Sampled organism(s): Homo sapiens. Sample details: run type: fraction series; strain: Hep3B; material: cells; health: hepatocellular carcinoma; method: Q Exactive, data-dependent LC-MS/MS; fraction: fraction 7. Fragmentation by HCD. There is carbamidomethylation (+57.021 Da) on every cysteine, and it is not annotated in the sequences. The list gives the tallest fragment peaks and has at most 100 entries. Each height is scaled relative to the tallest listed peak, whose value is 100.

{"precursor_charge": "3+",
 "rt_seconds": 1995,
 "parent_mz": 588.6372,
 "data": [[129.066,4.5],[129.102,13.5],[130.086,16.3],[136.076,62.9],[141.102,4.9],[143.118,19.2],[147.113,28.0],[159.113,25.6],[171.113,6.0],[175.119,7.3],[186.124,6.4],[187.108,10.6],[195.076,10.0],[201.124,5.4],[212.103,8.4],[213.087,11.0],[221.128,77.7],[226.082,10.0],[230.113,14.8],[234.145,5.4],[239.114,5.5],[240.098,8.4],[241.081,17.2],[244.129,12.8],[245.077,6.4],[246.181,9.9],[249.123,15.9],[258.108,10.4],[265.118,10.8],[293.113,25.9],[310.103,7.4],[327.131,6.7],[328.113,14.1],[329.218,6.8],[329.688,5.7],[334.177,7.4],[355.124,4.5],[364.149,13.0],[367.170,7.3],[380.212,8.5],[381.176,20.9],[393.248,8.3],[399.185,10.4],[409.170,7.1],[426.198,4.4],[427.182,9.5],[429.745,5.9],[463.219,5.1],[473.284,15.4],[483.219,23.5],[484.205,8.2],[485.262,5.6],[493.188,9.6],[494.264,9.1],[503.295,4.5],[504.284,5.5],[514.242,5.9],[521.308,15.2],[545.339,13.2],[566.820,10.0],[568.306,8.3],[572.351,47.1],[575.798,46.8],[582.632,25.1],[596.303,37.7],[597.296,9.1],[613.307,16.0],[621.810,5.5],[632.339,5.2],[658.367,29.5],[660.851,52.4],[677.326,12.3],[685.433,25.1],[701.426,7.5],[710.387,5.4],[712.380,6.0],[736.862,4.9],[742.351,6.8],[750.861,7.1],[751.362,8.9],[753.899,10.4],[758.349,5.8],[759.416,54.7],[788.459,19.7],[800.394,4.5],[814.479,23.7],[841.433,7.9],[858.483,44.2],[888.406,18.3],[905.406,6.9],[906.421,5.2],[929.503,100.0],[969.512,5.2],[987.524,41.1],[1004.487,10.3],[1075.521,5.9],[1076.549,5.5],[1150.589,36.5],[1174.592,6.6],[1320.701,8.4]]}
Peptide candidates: {"QESVGIYEVTHQFVK": "99%"}
Modifications: none; Formula: C80H122N20O25; Precursor mass error: +0.4 ppm; Backbone bonds with an ion: 13 of 14; From protein: CXXC motif containing zinc binding protein (CZIB, Q9NWV4); Location: 145-159; Protein's organism: Homo sapiens; Precursor neutral mass: 1762.890 Da; Residues whose order the peaks leave open: Q1-E2
Ion assignments:
y1-H2O: 129.102
y1-NH3: 130.086
imm. Y: 136.076
internal GI-CO: 143.118
y1: 147.113
internal SV-CO: 159.113
internal GI: 171.113
internal SV: 187.108
internal VT: 201.124
a2: 230.113
internal TH: 239.114
b2-H2O: 240.098
b2-NH3: 241.081
internal SVG: 244.129
y2: 246.181
b2: 258.108
internal YE-CO: 265.118
internal YE: 293.113
b3-H2O: 327.131
b3-NH3: 328.113
y5++: 329.688
internal GIY: 334.177
internal THQ: 367.170
y6++: 380.212
y3: 393.248
b4-H2O: 426.198
b4-NH3: 427.182
y7++: 429.745
internal GIYE: 463.219
b5-H2O: 483.219
b5-NH3: 484.205
y8-H2O++: 485.262
y8++: 494.264
y4-H2O: 503.295
y4-NH3: 504.284
internal THQF: 514.242
y4: 521.308
y9++: 575.798
precursor-H2O+++: 582.632
b6-H2O: 596.303
y10++: 632.339
y5: 658.367
y11++: 660.851
b12-H2O++: 677.326
y12++: 710.387
b13-H2O++: 750.861
b13-H2O++ iso1: 751.362
y13++: 753.899
y6: 759.416
b14-H2O++: 800.394
y7: 858.483
b8-H2O: 888.406
b8: 906.421
y8-H2O: 969.512
y8: 987.524
y9: 1150.589
y11: 1320.701